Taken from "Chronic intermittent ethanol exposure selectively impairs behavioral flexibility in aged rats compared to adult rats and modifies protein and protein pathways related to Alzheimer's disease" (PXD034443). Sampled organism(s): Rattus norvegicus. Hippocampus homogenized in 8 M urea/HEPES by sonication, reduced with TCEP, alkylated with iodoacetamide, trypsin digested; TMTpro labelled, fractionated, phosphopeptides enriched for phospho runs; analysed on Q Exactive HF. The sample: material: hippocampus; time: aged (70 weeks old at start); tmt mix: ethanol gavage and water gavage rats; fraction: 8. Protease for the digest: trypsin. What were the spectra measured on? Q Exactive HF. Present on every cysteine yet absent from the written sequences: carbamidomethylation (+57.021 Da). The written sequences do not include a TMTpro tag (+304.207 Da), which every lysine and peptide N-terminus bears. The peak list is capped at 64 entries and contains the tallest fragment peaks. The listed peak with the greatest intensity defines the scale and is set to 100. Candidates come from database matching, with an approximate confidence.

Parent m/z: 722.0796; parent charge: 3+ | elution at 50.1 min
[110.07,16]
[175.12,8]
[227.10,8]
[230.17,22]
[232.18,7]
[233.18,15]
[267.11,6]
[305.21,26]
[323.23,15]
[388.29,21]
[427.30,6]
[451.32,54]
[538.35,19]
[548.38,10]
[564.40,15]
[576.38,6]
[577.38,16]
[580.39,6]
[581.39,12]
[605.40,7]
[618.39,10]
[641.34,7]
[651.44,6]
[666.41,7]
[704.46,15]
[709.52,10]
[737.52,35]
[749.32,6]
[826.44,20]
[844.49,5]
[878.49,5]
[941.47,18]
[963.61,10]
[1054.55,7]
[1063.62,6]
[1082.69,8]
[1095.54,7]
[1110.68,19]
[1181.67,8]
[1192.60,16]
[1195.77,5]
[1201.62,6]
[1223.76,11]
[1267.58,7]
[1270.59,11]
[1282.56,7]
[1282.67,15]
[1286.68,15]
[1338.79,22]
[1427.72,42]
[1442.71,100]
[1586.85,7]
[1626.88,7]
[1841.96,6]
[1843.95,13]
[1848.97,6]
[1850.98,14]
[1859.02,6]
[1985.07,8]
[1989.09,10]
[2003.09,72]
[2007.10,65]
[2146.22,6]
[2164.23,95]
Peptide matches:
- KPEFIN(deam)CQSK (99%)
Calculated mass: 2163.2180 Da | Backbone bonds with an ion: 8 of 9 | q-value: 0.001 | Source protein: Syntaxin binding protein 6 (Stxbp6, A0A8I5ZLL4) | Protein positions: 234-243 | Organism: Rattus norvegicus | Residues the ladder does not order: P2-E3
Matched peaks:
| m/z | ion |
|---|---|
| 451.32 | y1 |
| 538.35 | y2 |
| 666.41 | y3 |
| 826.44 | y4 |
| 941.47 | y5 |
| 1054.55 | y6 |
| 1201.62 | y7 |
| 1427.72 | y9 |
| 737.52 | b1 |
| 963.61 | b3 |
| 1110.68 | b4 |
| 1223.76 | b5 |
| 1338.79 | b6 |
| 1626.88 | b8 |
| 709.52 | a1 |
| 1082.69 | a4 |
| 1195.77 | a5 |
| 2164.23 | parent |
| 305.21 | tag ion |